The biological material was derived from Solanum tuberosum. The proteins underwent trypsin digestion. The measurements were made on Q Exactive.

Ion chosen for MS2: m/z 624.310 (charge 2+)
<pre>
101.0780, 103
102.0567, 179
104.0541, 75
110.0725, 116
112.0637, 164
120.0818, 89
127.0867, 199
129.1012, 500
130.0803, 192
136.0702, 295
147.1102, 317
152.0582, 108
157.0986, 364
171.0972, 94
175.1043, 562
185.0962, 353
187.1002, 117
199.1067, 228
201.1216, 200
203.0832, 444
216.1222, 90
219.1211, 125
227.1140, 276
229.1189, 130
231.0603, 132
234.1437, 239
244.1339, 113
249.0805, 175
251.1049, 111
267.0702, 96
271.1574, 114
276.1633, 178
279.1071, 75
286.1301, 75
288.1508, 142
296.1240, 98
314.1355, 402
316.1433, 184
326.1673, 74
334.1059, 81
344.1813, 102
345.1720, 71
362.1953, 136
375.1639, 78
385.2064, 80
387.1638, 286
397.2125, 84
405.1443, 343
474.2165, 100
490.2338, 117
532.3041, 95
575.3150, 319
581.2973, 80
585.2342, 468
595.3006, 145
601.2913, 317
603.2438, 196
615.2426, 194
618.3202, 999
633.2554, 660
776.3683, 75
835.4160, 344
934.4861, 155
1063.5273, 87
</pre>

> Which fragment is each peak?
y1 147.1102 | y2 234.1437 | y5 532.3041 | y8 835.4160 | y9 934.4861 | y10 1063.5273 | b3 314.1355 | b6 601.2913 | y1-H2O 129.1012 | y3-NH3 345.1720 | b3-H2O 296.1240 | a2 157.0986

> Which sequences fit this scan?
SPEVSTDAVQSK
Estimated confidence: 99%

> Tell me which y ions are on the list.
y1, y2, y5, y8, y9 and y10.

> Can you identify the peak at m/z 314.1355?
The identity of the m/z 314.1355 peak is b3: the first 3 residues (SPE), charge 1+.